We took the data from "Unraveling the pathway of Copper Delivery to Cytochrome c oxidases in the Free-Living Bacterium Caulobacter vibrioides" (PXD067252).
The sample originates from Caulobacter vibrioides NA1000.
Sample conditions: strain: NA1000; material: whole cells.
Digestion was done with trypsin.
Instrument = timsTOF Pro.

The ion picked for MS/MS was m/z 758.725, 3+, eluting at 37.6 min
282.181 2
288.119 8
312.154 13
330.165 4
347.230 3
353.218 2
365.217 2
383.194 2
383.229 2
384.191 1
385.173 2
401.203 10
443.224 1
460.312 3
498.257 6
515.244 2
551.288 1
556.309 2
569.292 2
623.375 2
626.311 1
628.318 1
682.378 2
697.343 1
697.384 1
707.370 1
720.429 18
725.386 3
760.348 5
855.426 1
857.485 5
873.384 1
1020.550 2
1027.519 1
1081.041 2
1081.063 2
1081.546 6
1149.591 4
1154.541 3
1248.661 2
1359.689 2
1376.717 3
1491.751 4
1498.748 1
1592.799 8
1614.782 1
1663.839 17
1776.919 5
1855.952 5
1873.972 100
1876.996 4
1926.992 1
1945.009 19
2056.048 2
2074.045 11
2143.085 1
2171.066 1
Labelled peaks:
282.18 internal API
288.12 internal SEA
312.15 b3-H2O
330.17 b3
347.23 y3
353.22 internal APIA
383.19 b4-H2O
383.23 internal PIAT
385.17 internal SEAP
401.20 b4
460.31 y4
498.26 b5
623.38 y5
626.31 internal PIATDQ
682.38 b7
720.43 y6
857.49 y7
1020.55 y8
1081.04 y19++
1149.59 y9
1248.66 y10
1359.69 y11-NH3
1376.72 y11
1491.75 y12
1592.80 y13
1663.84 y14
1776.92 y15
1855.95 y16-H2O
1873.97 y16
1926.99 y17-H2O
1945.01 y17
2056.05 y18-H2O
2074.05 y18
2143.09 y19-H2O
Hits: {"LSEAPIATDQVEYHPYLSLK": "almost certain, 99%"}
Mods: none
Formula: C104H160N24O33
Explained intensity: 85%
Cleavages seen: 17 of 19
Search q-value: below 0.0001
Organism: Caulobacter vibrioides
Order not shown by the fragments: S18-K20